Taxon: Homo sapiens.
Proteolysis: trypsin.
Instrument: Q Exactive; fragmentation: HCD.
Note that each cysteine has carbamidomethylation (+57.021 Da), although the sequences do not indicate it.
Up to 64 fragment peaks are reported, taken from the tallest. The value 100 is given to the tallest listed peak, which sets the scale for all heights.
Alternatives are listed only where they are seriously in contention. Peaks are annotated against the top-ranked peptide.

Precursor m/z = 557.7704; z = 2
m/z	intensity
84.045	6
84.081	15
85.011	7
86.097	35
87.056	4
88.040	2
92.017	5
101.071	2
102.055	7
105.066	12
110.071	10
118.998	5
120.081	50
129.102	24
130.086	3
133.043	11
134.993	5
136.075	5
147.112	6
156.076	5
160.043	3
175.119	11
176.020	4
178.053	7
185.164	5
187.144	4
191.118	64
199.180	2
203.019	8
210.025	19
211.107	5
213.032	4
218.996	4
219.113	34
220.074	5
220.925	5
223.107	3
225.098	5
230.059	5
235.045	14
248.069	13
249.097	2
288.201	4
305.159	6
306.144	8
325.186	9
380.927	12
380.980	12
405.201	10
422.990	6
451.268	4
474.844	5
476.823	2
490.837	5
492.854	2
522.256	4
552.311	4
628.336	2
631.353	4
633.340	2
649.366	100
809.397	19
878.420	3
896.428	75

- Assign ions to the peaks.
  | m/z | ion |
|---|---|
| 175.12 | y1 |
| 288.20 | y2 |
| 451.27 | y3 |
| 552.31 | y4 |
| 649.37 | y5 |
| 325.19 | y5++ |
| 809.40 | y6 |
| 405.20 | y6++ |
| 896.43 | y7 |
| 522.26 | y8++ |
| 219.11 | b2 |
| 306.14 | b3 |
| 631.35 | y5-H2O |
| 878.42 | y7-H2O |
| 191.12 | a2 |
| 220.07 | internal SC-CO |
| 230.06 | internal SC-H2O |
| 248.07 | internal SC |
| 86.10 | immonium L/I |
| 120.08 | immonium F |
| 133.04 | immonium C(cam) |
| 136.08 | immonium Y |

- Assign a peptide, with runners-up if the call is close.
  AFSCPTYLR, probability 0.99

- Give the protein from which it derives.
  Zinc finger protein 490 (ZNF490, Q9ULM2), residues 314 to 322.

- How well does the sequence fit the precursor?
  Computed m/z 557.7711, giving -1.3 ppm error.